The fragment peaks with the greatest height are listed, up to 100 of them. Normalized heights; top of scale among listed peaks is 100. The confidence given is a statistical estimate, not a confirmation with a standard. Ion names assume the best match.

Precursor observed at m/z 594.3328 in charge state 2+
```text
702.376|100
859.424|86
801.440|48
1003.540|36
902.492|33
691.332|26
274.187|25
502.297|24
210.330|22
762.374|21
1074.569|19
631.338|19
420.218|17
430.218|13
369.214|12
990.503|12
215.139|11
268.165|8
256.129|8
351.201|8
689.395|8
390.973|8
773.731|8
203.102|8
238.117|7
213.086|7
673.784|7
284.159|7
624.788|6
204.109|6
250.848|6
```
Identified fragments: 702.376 = y6; 801.440 = y7; 1003.540 = y9; 902.492 = y8; 274.187 = y2; 502.297 = y4; 1074.569 = y10; 631.338 = y5; 369.214 = b4-H2O; 268.165 = b3-H2O; 203.102 = int TT
Likeliest peptide: IATTVAEVEVR - firm, 99%
PTMs: none
Monoisotopic mass: 1186.6558 Da
Matched intensity: 53%
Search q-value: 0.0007
Protein: DNA-directed RNA polymerase subunit beta' (rpoC2, B1XHW1)
Residues: 278-288
Measured neutral mass: 1186.651 Da
Stretches of unproven order: V8-E9, V10-R11

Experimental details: Species in the dataset: Synechococcus sp. and Picosynechococcus sp. PCC 7002. Conditions of this sample: strain: PCC 7002; material: cells; medium: A+ medium, 37 °C, continuous light; treatment: biotin-phenol 2.5 mM 30 min then H2O2 10 mM 1 min (APEX2 labelling); extract: streptavidin enrichment of biotinylated proteins, on-bead trypsin digest. Enzyme used for proteolysis: trypsin. Measurements were performed with Q Exactive HF-X as the instrument. The software merged each recognised isotope cluster into one peak at charge 1.